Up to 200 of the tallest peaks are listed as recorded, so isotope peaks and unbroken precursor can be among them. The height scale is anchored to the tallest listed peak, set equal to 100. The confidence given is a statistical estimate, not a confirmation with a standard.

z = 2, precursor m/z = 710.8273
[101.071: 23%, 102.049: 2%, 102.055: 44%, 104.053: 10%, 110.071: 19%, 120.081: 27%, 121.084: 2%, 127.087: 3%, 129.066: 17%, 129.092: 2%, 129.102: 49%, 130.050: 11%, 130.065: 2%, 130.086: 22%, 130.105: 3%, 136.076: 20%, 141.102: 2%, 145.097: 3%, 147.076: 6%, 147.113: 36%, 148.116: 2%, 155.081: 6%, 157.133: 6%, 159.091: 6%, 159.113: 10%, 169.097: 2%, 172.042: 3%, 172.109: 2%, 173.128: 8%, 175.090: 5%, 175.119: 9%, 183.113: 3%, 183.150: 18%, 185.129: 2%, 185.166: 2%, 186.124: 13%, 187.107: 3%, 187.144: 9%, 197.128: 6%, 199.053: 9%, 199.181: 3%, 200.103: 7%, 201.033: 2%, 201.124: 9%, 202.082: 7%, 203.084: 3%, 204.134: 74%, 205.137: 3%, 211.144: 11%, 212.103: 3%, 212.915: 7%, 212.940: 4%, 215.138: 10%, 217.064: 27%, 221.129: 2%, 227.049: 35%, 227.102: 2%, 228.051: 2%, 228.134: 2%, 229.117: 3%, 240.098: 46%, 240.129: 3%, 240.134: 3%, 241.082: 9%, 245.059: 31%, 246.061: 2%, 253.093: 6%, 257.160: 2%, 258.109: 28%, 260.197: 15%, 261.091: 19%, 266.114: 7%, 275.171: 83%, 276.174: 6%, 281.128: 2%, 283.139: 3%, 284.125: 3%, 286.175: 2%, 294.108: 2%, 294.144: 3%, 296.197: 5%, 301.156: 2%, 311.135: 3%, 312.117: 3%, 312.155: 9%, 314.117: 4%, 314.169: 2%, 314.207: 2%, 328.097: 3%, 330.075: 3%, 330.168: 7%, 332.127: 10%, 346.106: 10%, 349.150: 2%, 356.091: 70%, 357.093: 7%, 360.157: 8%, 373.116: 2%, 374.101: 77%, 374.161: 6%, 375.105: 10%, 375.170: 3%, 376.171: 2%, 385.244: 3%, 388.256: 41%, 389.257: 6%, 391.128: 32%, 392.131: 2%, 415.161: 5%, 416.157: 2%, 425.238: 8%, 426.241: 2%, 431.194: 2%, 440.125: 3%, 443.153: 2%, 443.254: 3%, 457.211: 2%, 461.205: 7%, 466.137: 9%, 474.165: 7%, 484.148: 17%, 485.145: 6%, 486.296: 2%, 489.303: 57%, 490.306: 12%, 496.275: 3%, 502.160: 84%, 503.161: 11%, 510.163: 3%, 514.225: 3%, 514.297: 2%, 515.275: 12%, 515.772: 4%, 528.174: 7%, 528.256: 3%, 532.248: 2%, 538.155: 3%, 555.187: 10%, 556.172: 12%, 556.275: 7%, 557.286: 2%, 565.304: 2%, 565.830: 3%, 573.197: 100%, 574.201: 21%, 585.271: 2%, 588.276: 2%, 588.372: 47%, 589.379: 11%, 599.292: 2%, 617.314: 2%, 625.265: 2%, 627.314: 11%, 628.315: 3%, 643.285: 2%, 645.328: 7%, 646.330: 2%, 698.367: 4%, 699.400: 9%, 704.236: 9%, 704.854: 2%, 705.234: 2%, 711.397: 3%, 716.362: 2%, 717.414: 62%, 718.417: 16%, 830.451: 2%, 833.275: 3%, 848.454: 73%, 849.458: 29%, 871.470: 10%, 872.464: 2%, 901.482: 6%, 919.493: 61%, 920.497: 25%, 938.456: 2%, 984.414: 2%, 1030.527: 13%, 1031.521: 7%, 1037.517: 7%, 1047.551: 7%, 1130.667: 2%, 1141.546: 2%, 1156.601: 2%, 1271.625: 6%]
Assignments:
y1 147.113
y2 204.134
y3 275.171
y4 388.256
y5 489.303
y6 588.372
y7 717.414
y8 848.454
y9 919.493
y10 1047.551
b2 245.059
b3 374.101
b4 502.160
b5 573.197
b6 704.236
b7 833.275
y1-H2O 129.102
y1-NH3 130.086
y2-H2O 186.124
y2-NH3 187.107
y3-H2O 257.160
y6-NH3++ 286.175
y7-H2O 699.400
y8-H2O 830.451
y9-H2O 901.482
y10-NH3 1030.527
y10-H2O++ 515.275
b2-H2O 227.049
b3-H2O 356.091
b4-H2O 484.148
b5-H2O 555.187
b5-NH3 556.172
a2 217.064
a3 346.106
a4 474.165
int AG 129.066
int LA-CO 157.133
int QA-CO 172.109
int VT-CO 173.128
int AM-CO 175.090
int VT-H2O 183.113
int LA 185.129
int TL-CO 187.144
int TL-H2O 197.128
int QA 200.103
int VT 201.124
int AM 203.084
int TL 215.138
int EV 229.117
int EQ-H2O 240.098
int EQ 258.109
int ME 261.091
int VTL-H2O 296.197
int EVT-H2O 312.155
int AME-H2O 314.117
int VTL 314.207
int EVT 330.168
int AME 332.127
int MEV 360.157
int VTLA 385.244
int AMEV 431.194
int MEVT 461.205
imm(Q) 101.071
imm(E) 102.055
imm(M) 104.053
y1 13C 148.116
y2 13C 205.137
b2-H2O 13C 228.051
b2 13C 246.061
y3 13C 276.174
b3-H2O 13C 357.093
b3 13C 375.105
y4 13C 389.257
y5 13C 490.306
b4 13C 503.161
y10-H2O++ 13C 515.772
b5 13C 574.201
y6 13C 589.379
b6 13C 705.234
y7 13C 718.417
y8 13C 849.458
y9 13C 920.497
Candidates: {"C[+39.9949]TEQAMEVTLAGK": 0.75}
Precursor neutral mass: 1419.640 Da

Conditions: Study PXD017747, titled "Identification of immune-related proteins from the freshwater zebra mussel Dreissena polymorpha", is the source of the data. Organism(s): Dreissena polymorpha. Protease used: trypsin. Instrument: Q Exactive HF.